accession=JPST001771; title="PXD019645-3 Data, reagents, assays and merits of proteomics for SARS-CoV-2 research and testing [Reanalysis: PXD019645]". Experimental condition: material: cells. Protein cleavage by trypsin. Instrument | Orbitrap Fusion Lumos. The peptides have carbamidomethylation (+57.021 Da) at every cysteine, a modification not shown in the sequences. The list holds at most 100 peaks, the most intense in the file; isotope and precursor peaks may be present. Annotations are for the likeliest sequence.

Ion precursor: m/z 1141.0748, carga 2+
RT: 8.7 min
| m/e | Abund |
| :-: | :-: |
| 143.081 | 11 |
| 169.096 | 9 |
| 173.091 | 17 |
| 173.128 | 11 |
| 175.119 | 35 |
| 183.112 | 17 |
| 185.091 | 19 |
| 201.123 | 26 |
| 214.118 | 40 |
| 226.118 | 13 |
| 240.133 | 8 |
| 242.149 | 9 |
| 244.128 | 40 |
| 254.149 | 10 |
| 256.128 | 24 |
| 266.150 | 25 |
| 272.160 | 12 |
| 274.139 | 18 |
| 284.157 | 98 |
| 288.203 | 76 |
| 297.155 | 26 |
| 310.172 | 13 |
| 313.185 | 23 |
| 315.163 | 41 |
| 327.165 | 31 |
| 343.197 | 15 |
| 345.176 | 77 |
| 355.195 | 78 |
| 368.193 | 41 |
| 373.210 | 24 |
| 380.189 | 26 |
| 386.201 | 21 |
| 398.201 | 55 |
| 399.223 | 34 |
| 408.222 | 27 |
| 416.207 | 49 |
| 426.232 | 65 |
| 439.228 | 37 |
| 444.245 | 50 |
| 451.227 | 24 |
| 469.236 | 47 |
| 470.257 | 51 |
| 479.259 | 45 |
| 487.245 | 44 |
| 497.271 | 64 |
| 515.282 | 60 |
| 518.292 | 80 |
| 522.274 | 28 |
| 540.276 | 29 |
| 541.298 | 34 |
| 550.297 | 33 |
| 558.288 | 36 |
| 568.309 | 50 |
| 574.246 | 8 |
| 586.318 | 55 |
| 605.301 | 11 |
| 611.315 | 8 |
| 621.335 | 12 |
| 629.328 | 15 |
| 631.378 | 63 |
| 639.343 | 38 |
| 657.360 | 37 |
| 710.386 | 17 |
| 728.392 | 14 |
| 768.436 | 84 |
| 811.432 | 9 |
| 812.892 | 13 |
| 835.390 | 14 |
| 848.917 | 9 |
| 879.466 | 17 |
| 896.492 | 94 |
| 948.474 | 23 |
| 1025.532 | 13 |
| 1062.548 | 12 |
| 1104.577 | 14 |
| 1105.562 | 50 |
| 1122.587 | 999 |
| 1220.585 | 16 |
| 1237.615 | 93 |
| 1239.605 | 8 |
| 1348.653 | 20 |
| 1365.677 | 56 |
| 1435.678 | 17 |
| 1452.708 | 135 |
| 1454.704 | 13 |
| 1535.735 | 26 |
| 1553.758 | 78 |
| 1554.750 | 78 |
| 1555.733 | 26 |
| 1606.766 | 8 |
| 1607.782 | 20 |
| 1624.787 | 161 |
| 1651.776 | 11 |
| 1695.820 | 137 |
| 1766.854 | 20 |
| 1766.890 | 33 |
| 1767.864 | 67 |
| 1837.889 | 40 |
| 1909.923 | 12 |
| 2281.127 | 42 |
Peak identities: y9 = 1122.587 | y14 = 1624.787 | y15 = 1695.820 | y12 = 1452.708 | b3-H2O = 284.157 | y7 = 896.492 | y10 = 1237.615 | y6 = 768.436 | y4 = 518.292 | b4-H2O = 355.195 | y13 = 1553.758 | y13+i = 1554.750 | int(TTAA) = 345.176 | y2 = 288.203 | b5-H2O = 426.232 | b6-H2O = 497.271 | y5 = 631.378 | b6 = 515.282 | y11 = 1365.677 | b7 = 586.318 | y9-NH3 = 1105.562 | b5 = 444.245 | b7-H2O = 568.309 | prec = 2281.127 | int(TAAA) = 315.163 | int(AAA) = 214.118 | int(TAA) = 244.128 | y17 = 1837.889 | b8-H2O = 639.343 | b8 = 657.360 | y1 = 175.119 | y13-H2O = 1535.735 | b2 = 201.123 | int(TTA-H2O) = 256.128 | b4 = 373.210 | y11-NH3 = 1348.653 | y14-NH3 = 1607.782 | y16 = 1766.854 | int(TTA) = 274.139 | b9-H2O = 710.386 | int(TA) = 173.091 | y7-NH3 = 879.466 | y12-NH3 = 1435.678 | b2-H2O = 183.112 | y10-NH3 = 1220.585 | b9 = 728.392 | y9-H2O = 1104.577 | int(TAA-H2O) = 226.118 | y8 = 1025.532 | y14^2 = 812.892 | int(AA) = 143.081 | a2 = 173.128 | int(PEQHL) = 605.301 | b10-H2O = 811.432 | y14-H2O = 1606.766
Possible identities:
* VTTAAAAAATSQDPEQHLTELR (0.99)
PTMs: none
Theoretical neutral mass: 2280.1346 Da
Mass error: +0.2 ppm
Intensity explained: 76%
Bonds covered: 18 of 21
Neutral mass: 2280.135 Da
Order not fixed by the main ion series: V1-T2, T3-A4, T19-E20